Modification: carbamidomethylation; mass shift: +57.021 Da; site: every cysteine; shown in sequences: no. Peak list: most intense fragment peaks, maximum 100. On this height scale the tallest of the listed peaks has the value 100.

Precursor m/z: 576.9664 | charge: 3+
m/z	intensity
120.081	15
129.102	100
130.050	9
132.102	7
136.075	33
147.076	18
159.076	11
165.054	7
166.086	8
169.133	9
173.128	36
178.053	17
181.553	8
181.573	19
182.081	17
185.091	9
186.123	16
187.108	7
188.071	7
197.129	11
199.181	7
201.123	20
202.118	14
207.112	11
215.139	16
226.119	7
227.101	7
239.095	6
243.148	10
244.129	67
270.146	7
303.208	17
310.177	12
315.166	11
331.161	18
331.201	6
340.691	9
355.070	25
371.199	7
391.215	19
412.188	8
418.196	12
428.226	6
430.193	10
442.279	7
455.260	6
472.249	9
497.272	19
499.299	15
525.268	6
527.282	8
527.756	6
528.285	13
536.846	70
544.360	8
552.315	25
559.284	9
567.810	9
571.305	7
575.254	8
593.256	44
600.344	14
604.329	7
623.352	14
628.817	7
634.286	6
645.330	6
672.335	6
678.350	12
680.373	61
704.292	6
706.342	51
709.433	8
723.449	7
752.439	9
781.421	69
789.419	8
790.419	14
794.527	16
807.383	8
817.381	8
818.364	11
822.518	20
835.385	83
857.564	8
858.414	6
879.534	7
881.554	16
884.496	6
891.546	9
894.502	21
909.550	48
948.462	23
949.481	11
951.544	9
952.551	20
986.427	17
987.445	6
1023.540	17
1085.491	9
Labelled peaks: {"b7": 835.385, "y8": 781.421, "y7": 680.373, "b6": 706.342, "b5": 593.256, "Y immonium": 136.075, "y5": 552.315, "b8": 948.462, "y9": 894.502, "y8++": 391.215, "y2-NH3++": 147.076, "y10": 1023.540, "y1": 182.081, "y6": 623.352, "y2": 310.177, "a6": 678.350, "b7++": 418.196, "b3": 315.166, "b7-NH3": 818.364, "b4": 430.193, "internal GGK": 243.148, "y7++": 340.691, "y13+++": 472.249, "b4-H2O": 412.188, "b7-H2O": 817.381, "b5-H2O": 575.254, "b9++": 525.268}
Candidates:
1. KADDYIEITGAGGKKY [near certain]
PTMs: none
Molecular formula: C77H121N19O26
Precursor error: +2.5 ppm
Bonds covered: 11 of 15
Species: Homo sapiens
Measured neutral mass: 1727.877 Da
Order taken from the database: K1-D3, G12-K14

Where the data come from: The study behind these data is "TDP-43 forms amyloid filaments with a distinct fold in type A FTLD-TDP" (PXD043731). Sample source (organism): Homo sapiens. Sarkosyl-insoluble, pronase-treated TDP-43 filaments dissolved in HFIP, reduced, alkylated, chymotrypsin-digested, STAGE-tip fractionated; nanoLC C18 (HSS T3) on Orbitrap Eclipse, DDA HCD MS2. Proteolysis was carried out with chymotrypsin. Fragmentation: HCD; instrument: Orbitrap Eclipse.